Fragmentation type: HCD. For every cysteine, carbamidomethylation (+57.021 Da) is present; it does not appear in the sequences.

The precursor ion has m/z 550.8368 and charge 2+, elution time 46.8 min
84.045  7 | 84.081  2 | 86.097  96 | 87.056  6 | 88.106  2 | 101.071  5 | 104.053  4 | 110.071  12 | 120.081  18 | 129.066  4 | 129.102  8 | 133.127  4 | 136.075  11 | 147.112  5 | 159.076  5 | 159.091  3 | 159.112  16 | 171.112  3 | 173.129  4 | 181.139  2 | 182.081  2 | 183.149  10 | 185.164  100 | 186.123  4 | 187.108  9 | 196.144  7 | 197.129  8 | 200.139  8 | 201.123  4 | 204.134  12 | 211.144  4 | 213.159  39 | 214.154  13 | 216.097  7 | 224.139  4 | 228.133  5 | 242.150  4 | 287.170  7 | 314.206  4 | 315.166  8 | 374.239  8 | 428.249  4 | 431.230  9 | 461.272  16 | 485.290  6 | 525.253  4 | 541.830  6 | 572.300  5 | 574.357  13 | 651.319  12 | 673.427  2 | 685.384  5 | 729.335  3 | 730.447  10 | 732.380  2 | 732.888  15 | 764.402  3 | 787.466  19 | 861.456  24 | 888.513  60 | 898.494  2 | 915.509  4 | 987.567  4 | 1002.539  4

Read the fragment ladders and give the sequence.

Precursor m/z 550.8368, charge 2+, neutral mass 1099.659 Da.

We read the y series from the C-terminus, starting from water plus a proton (19.018):
y1 147.112: +128.094 = K
y2 204.134: +57.022 = G
y4 374.239: +170.105 = maybe A + V, or G + L/I; order not shown
y5 461.272: +87.033 = S
y6 574.357: +113.085 = L/I
y7 673.427: +99.070 = V
y8 730.447: +57.020 = G
y9 787.466: +57.019 = G
y10 888.513: +101.047 = T
What remains between the final y ion and the whole peptide (MH+)? 212.15 = maybe L/I + V; order not shown

The b ions, taken from the N-terminus, build up from a proton (1.007):
b2 213.159: +212.152 = maybe L/I + V; order not shown
b3 314.206: +101.047 = T
b(n) 428.249: +114.043 = maybe N, or G + G

Reading, N- to C-terminus: <212.152>TGGVLS<170.105>GK (unresolved stretches are given as masses). L = Leu or Ile.

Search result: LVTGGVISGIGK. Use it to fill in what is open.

212.152 Da is LV, whose residues add up to 212.152.
170.105 Da is GI, whose residues add up to 170.106.
Calculated mass 1099.660 Da; observed 1099.659 Da.

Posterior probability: 99%
Fragment matches: 147.112 (y1) | 204.134 (y2) | 374.239 (y4) | 461.272 (y5) | 574.357 (y6) | 673.427 (y7) | 730.447 (y8) | 787.466 (y9) | 888.513 (y10) | 213.159 (b2) | 314.206 (b3) | 428.249 (b5) | 129.102 (y1-H2O) | 186.123 (y2-H2O) | 187.108 (y2-NH3) | 485.290 (y11-H2O++) | 185.164 (a2) | 541.830 (precursor-H2O++) | 159.076 (internal TG) | 171.112 (internal GI) | 173.129 (internal VT-CO) | 201.123 (internal VT) | 216.097 (internal TGG) | 228.133 (internal GIG) | 315.166 (internal VTGG) | 84.081 (imm. K-NH3) | 86.097 (imm. L/I)